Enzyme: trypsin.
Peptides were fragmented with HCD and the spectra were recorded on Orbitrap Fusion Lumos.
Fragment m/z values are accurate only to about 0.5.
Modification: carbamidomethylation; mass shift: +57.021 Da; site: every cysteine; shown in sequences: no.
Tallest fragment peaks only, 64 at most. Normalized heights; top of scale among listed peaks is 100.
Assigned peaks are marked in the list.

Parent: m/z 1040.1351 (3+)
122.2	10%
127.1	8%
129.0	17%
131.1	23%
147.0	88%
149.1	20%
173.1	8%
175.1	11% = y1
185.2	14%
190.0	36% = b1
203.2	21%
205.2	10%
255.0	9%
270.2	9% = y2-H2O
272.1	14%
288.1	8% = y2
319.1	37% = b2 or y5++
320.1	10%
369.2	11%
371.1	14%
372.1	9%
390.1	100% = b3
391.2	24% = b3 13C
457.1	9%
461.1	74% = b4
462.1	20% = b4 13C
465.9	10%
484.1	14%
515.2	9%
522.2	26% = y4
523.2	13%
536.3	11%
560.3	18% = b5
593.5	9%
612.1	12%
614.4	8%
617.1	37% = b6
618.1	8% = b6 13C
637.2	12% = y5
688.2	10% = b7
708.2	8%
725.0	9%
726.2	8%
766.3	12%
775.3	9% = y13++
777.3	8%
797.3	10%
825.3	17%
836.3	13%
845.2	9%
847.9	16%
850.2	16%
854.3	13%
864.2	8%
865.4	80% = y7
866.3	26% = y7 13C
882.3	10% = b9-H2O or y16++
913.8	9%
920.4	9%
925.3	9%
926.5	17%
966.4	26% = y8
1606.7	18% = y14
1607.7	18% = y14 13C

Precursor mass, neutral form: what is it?
Take the m/z, subtract 1.00728, multiply what remains by 3, and you get 3117.383 Da.

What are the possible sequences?
(+42.01)-M(+15.99)EAAVGAPDGVDQGGVGPLEDETPMDAYLR 99%

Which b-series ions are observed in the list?
b1, b3, b4, b5, b6 and b7.

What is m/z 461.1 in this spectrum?
For m/z 461.1, the assignment is b4: the first 4 residues (MEAA), charge 1+.